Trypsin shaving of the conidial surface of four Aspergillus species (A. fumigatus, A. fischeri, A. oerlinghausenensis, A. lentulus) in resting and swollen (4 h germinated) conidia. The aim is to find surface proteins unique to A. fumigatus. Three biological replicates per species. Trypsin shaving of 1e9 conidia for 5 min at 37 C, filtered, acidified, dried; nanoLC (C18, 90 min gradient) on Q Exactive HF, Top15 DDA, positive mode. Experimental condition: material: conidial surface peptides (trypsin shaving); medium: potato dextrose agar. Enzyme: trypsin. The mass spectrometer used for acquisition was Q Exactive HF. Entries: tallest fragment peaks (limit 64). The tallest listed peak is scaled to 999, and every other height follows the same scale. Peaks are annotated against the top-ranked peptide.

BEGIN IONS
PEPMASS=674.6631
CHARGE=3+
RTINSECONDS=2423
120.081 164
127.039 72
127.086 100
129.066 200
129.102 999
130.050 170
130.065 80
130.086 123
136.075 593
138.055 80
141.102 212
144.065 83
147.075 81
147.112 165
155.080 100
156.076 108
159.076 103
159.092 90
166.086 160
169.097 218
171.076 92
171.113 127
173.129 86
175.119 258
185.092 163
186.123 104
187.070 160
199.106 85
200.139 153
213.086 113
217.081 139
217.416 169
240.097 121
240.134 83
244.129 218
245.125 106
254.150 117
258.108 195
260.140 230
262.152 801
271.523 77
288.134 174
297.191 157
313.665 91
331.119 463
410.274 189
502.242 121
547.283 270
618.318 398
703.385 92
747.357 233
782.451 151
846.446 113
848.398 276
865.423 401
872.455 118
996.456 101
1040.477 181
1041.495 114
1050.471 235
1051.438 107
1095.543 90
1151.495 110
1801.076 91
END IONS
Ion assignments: 262.15 -> y2; 136.08 -> immonium Y; 618.32 -> y6; 848.40 -> y8; 547.28 -> y5; 175.12 -> y1; 1050.47 -> y10; 747.36 -> y7; 169.10 -> b2; 141.10 -> a2; 410.27 -> b4; 297.19 -> b3; 1151.50 -> y11; 245.13 -> y2-NH3
Putative IDs:
  PAKLPSNYTSDTEAAVDSR - 0.99
Error: -1.3 ppm | Bond coverage: 11 of 18 | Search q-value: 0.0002